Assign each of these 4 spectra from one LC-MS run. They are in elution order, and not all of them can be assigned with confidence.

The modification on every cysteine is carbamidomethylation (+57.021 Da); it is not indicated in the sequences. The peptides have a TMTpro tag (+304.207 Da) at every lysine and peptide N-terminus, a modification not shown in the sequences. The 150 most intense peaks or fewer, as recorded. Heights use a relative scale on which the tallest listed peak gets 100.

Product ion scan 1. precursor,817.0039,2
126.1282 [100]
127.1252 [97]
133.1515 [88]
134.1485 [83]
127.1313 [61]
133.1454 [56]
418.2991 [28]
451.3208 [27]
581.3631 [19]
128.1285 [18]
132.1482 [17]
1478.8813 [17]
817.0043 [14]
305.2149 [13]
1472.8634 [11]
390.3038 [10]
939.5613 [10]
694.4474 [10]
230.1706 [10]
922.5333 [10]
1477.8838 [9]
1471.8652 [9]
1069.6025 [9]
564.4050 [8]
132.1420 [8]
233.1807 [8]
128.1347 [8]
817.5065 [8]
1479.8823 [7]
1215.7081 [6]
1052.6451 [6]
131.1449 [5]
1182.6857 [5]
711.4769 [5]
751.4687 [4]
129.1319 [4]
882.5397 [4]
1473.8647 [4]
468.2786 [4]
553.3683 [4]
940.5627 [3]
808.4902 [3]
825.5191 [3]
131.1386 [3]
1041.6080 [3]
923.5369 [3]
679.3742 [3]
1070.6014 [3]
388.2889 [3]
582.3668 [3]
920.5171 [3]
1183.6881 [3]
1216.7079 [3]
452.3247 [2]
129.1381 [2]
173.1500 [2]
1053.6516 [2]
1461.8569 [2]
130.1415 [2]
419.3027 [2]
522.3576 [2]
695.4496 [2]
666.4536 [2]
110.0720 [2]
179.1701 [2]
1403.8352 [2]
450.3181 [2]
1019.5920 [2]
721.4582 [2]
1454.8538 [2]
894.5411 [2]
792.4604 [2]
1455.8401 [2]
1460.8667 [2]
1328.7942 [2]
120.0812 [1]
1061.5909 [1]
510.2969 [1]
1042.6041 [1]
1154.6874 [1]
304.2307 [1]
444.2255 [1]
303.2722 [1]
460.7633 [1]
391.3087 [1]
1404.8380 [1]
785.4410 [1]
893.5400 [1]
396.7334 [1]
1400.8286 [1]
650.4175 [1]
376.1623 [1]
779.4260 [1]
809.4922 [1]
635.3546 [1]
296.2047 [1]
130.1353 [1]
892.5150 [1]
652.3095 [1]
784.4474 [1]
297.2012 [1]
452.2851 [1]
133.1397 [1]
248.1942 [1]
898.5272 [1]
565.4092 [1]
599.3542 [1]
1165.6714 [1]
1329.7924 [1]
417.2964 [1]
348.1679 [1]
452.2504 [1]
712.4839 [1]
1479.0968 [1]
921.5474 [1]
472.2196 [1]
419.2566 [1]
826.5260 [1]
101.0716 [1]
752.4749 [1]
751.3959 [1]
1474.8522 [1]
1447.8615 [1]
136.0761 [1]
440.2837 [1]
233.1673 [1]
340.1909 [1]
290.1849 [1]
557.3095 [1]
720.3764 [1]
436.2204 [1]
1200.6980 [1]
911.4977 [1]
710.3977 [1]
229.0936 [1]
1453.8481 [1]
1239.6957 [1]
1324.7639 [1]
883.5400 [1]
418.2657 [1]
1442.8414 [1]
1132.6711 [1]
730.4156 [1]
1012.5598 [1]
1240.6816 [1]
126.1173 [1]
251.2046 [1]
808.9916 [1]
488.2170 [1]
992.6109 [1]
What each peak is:
mz,ion
451.3208,y1 +K
564.4050,y2 +I
711.4769,y3 +F
825.5191,y4 +N
882.5397,y5 +G
939.5613,y6 +G
1052.6451,y7 +L
1215.7081,y8 +Y
418.2991,b1 +L
581.3631,b2 +Y
694.4474,b3 +L
751.4687,b4 +G
808.4902,b5 +G
922.5333,b6 +N
1069.6025,b7 +F
1182.6857,b8 +I
390.3038,a1
553.3683,a2
666.4536,a3
894.5411,a6
1041.6080,a7
1154.6874,a8
817.0043,precursor^2
229.0936,internal GGN
376.1623,internal GGNF
120.0812,F immonium
136.0761,Y immonium
305.2149,intact tag
126.1173,reporter ion
126.1282,reporter ion
127.1252,reporter ion
127.1313,reporter ion
128.1285,reporter ion
128.1347,reporter ion
129.1319,reporter ion
129.1381,reporter ion
130.1353,reporter ion
130.1415,reporter ion
131.1386,reporter ion
131.1449,reporter ion
132.1420,reporter ion
132.1482,reporter ion
133.1397,reporter ion
133.1454,reporter ion
133.1515,reporter ion
134.1485,reporter ion
391.3087,a1+i
419.3027,b1+i
452.3247,y1+i
565.4092,y2+i
582.3668,b2+i
695.4496,b3+i
712.4839,y3+i
752.4749,b4+i
809.4922,b5+i
817.5065,precursor^2+i
826.5260,y4+i
883.5400,y5+i
923.5369,b6+i
940.5627,y6+i
1042.6041,a7+i
1053.6516,y7+i
1070.6014,b7+i
1183.6881,b8+i
1216.7079,y8+i
Putative peptide: LYLGGNFIK (0.99)
PTMs: only the fixed ones
Bonds covered: 8 of 8
Precursor neutral mass: 1631.993 Da
Residues the ladder does not order: none

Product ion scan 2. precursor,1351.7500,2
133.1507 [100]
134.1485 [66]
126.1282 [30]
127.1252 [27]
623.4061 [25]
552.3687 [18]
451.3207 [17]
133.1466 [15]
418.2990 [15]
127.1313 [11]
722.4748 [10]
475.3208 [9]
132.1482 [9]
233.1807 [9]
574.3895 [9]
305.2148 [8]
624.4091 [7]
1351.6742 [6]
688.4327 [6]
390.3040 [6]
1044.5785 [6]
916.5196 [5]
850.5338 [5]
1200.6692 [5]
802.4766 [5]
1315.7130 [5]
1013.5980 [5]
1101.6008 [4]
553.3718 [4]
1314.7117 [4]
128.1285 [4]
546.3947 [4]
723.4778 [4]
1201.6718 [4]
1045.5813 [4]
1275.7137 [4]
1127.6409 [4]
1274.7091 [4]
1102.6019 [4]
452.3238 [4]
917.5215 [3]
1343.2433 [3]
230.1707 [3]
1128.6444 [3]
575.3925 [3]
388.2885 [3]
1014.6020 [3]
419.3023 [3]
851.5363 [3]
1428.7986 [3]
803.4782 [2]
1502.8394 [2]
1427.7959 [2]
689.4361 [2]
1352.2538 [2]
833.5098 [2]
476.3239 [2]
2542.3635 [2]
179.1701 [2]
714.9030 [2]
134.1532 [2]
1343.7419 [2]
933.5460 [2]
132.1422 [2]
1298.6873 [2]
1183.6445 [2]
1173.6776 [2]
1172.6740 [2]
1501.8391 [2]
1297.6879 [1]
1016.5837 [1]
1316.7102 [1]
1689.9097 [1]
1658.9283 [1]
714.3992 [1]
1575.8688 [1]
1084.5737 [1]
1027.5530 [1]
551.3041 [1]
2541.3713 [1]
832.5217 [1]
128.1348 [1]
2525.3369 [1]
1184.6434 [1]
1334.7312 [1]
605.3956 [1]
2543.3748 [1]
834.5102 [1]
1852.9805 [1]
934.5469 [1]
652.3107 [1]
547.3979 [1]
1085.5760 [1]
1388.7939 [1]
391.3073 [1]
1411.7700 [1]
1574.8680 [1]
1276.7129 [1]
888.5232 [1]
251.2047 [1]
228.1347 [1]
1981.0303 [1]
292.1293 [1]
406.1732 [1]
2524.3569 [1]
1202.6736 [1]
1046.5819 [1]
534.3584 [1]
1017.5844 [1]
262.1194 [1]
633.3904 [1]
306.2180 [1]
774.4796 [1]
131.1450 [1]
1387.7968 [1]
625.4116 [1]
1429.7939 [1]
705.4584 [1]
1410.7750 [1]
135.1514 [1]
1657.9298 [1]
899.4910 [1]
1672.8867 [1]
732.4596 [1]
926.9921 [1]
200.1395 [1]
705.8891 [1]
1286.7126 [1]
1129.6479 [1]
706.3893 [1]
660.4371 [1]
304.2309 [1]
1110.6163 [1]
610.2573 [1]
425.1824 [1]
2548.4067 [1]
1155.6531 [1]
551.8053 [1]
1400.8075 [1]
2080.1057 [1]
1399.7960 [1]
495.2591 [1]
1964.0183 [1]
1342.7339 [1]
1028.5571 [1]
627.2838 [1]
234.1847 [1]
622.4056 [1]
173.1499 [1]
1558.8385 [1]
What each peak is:
mz,ion
451.3207,y1 +K
552.3687,y2 +T
623.4061,y3 +A
722.4748,y4 +V
850.5338,y5 +Q
1013.5980,y6 +Y
1127.6409,y7 +N
1274.7091,y8 +F
1387.7968,y9 +I
1501.8391,y10 +N
1657.9298,y12 +GV
418.2990,b1 +L
475.3208,b2 +G
574.3895,b3 +V
688.4327,b4 +N
802.4766,b5 +N
916.5196,b6 +N
1044.5785,b7 +Q
1101.6008,b8 +G
1200.6692,b9 +V
1314.7117,b10 +N
1427.7959,b11 +I
1574.8680,b12 +F
534.3584,y2-H2O
605.3956,y3-H2O
832.5217,y5-H2O
833.5098,y5-NH3
1110.6163,y7-NH3
899.4910,b6-NH3
1027.5530,b7-NH3
1084.5737,b8-NH3
1183.6445,b9-NH3
1297.6879,b10-NH3
1410.7750,b11-NH3
390.3040,a1
546.3947,a3
660.4371,a4
774.4796,a5
888.5232,a6
1016.5837,a7
1172.6740,a9
1286.7126,a10
1399.7960,a11
1342.7339,precursor-NH3^2
200.1395,internal NI-CO
228.1347,internal NI
262.1194,internal FN
292.1293,internal YQ
406.1732,internal NYQ
425.1824,internal FNY
305.2148,intact tag
126.1282,reporter ion
127.1252,reporter ion
127.1313,reporter ion
128.1285,reporter ion
128.1348,reporter ion
131.1450,reporter ion
132.1422,reporter ion
132.1482,reporter ion
133.1466,reporter ion
133.1507,reporter ion
134.1485,reporter ion
134.1532,reporter ion
135.1514,reporter ion
306.2180,intact tag+i
391.3073,a1+i
419.3023,b1+i
452.3238,y1+i
476.3239,b2+i
547.3979,a3+i
553.3718,y2+i
575.3925,b3+i
624.4091,y3+i
625.4116,y3+2i
689.4361,b4+i
723.4778,y4+i
803.4782,b5+i
834.5102,y5-NH3+i
851.5363,y5+i
917.5215,b6+i
1014.6020,y6+i
1017.5844,a7+i
1028.5571,b7-NH3+i
1045.5813,b7+i
1046.5819,b7+2i
1085.5760,b8-NH3+i
1102.6019,b8+i
1128.6444,y7+i
1129.6479,y7+2i
1173.6776,a9+i
1184.6434,b9-NH3+i
1201.6718,b9+i
1202.6736,b9+2i
1275.7137,y8+i
1276.7129,y8+2i
1298.6873,b10-NH3+i
1315.7130,b10+i
1316.7102,b10+2i
1343.2433,precursor-NH3^2+i
1343.7419,precursor-NH3^2+2i
1388.7939,y9+i
1400.8075,a11+i
1411.7700,b11-NH3+i
1428.7986,b11+i
1429.7939,b11+2i
1502.8394,y10+i
1575.8688,b12+i
1658.9283,y12+i
Putative peptide: LGVNNNQGVNIFNYQVATK with an M+1 precursor (0.70); or LGVNNNQGVN(+0.98)IFNYQVATK (0.10)
Deamidation and a 13C precursor both add about 1 Da.
Precursor neutral mass: 2701.485 Da (M+1 peak)

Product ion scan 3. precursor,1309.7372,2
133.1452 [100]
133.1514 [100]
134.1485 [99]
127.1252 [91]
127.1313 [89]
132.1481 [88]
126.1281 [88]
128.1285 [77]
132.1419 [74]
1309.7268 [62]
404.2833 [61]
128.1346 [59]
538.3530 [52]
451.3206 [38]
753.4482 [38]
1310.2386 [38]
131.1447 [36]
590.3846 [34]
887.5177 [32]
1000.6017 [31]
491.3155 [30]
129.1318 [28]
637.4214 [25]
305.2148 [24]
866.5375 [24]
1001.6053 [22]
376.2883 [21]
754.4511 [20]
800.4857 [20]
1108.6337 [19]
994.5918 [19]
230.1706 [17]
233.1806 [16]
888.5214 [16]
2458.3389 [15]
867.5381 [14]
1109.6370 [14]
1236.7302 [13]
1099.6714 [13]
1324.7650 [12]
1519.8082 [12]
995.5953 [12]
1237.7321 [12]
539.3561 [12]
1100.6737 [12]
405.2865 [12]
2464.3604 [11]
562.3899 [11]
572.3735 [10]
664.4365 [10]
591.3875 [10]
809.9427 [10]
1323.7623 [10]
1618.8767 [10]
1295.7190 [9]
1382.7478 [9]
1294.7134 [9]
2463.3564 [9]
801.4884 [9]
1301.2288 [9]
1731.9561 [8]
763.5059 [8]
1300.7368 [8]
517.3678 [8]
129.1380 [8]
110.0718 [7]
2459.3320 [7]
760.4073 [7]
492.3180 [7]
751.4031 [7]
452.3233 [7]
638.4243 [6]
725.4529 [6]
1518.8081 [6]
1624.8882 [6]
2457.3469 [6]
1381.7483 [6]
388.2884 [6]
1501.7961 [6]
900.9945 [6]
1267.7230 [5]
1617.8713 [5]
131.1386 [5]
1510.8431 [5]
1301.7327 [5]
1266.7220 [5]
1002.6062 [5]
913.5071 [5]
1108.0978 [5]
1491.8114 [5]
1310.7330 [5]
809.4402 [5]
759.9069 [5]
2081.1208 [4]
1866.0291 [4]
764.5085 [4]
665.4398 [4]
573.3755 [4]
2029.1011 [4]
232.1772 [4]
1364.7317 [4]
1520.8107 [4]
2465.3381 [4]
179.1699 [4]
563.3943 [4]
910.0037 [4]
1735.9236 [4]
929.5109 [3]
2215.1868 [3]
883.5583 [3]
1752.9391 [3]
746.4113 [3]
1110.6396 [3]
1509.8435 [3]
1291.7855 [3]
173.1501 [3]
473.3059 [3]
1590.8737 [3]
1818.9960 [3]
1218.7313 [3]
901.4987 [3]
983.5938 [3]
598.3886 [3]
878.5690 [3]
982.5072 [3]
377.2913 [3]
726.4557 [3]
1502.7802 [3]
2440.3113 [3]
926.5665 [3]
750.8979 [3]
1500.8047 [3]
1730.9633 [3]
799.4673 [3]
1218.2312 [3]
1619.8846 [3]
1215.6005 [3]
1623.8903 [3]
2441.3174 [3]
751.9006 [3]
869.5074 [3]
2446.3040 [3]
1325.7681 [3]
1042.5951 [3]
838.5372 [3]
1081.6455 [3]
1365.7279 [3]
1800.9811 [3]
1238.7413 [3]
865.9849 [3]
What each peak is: none made
Putative peptide: unassigned
Precursor neutral mass: 2617.460 Da

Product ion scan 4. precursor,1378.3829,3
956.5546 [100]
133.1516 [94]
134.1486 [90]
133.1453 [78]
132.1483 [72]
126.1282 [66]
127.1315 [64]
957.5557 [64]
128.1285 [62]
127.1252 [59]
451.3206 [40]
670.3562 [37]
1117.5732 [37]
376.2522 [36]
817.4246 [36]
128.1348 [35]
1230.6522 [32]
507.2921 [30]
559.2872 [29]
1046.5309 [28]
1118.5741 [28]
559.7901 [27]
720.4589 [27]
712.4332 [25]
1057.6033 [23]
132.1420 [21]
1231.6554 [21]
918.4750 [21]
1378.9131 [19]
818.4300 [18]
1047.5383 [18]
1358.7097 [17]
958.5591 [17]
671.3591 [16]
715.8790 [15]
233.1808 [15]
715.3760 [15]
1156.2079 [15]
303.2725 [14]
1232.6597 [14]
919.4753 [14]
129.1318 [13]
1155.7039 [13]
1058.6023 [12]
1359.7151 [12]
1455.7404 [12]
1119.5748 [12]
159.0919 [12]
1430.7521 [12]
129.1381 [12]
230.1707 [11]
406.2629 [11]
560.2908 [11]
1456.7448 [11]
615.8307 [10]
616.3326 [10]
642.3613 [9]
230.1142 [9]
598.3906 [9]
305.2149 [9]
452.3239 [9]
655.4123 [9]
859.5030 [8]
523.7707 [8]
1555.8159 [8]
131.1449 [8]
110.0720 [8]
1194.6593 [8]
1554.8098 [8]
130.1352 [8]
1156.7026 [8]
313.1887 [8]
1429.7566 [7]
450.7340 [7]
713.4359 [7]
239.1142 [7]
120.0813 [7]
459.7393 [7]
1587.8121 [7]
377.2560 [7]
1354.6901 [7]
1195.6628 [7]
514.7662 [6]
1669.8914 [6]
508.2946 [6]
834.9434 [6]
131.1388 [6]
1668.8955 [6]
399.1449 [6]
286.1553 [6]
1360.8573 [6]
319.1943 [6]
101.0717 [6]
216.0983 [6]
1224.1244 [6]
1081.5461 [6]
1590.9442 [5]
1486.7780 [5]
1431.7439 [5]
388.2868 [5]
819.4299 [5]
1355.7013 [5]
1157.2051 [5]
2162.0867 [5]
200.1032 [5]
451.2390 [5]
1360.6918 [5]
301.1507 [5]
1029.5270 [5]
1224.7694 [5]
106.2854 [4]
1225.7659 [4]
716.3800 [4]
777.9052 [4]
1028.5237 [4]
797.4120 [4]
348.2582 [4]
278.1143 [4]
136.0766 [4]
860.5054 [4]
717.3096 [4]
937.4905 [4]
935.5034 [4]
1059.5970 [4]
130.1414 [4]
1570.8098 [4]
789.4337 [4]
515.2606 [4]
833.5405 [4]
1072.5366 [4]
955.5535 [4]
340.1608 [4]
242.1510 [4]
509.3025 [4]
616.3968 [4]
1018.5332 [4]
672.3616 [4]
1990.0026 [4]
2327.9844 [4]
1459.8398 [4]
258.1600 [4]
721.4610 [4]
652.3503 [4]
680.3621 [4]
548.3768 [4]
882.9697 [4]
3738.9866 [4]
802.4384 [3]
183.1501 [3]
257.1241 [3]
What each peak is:
mz,ion
451.3206,y1 +K
598.3906,y2 +F
655.4123,y3 +G
712.4332,y4 +G
859.5030,y5 +F
956.5546,y6 +P
1057.6033,y7 +T
1194.6593,y8 +H
1354.6901,y9 +C
1455.7404,y10 +T
1554.8098,y11 +V
777.9052,y11^2
376.2522,b1 +A
507.2921,b2 +M
670.3562,b3 +Y
817.4246,b4 +F
918.4750,b5 +T
1046.5309,b6 +Q
1117.5732,b7 +A
1230.6522,b8 +L
1358.7097,b9 +Q
1429.7566,b10 +A
1486.7780,b11 +G
1587.8121,b12 +T
652.3503,b3-H2O
1028.5237,b6-H2O
348.2582,a1
642.3613,a3
789.4337,a4
1018.5332,a6
200.1032,internal QA
216.0983,internal NT
230.1142,internal TQ
239.1142,internal HT
242.1510,internal LQ
257.1241,internal QAG
258.1600,internal VW-CO
278.1143,internal YN
286.1553,internal VW
301.1507,internal TQA
313.1887,internal QAL
399.1449,internal TCH
101.0717,Q immonium
110.0720,H immonium
120.0813,F immonium
136.0766,Y immonium
159.0919,W immonium
305.2149,intact tag
126.1282,reporter ion
127.1252,reporter ion
127.1315,reporter ion
128.1285,reporter ion
128.1348,reporter ion
129.1318,reporter ion
129.1381,reporter ion
130.1352,reporter ion
130.1414,reporter ion
131.1388,reporter ion
131.1449,reporter ion
132.1420,reporter ion
132.1483,reporter ion
133.1453,reporter ion
133.1516,reporter ion
134.1486,reporter ion
377.2560,b1+i
452.3239,y1+i
508.2946,b2+i
509.3025,b2+2i
671.3591,b3+i
672.3616,b3+2i
713.4359,y4+i
818.4300,b4+i
819.4299,b4+2i
860.5054,y5+i
919.4753,b5+i
957.5557,y6+i
958.5591,y6+2i
1029.5270,b6-H2O+i
1047.5383,b6+i
1058.6023,y7+i
1059.5970,y7+2i
1118.5741,b7+i
1119.5748,b7+2i
1195.6628,y8+i
1231.6554,b8+i
1232.6597,b8+2i
1355.7013,y9+i
1359.7151,b9+i
1430.7521,b10+i
1431.7439,b10+2i
1456.7448,y10+i
1555.8159,y11+i
Putative peptide: AMYFTQALQAGTVWVNTYNIVTCHTPFGGFK with an M+2 precursor (0.95)
PTMs: only the fixed ones
Bonds covered: 23 of 30
Precursor neutral mass: 4132.127 Da (M+2 peak)
Residues the ladder does not order: V13-I20

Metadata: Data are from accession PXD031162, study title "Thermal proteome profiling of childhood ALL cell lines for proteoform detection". The sample was taken from Homo sapiens. Sample conditions: material: cells; health: childhood B cell precursor acute lymphoblastic leukemia; extract: soluble protein after heat treatment; fraction: 56. Proteolysis was carried out with trypsin. The instrument in this experiment was Q Exactive HF; ions were fragmented by HCD.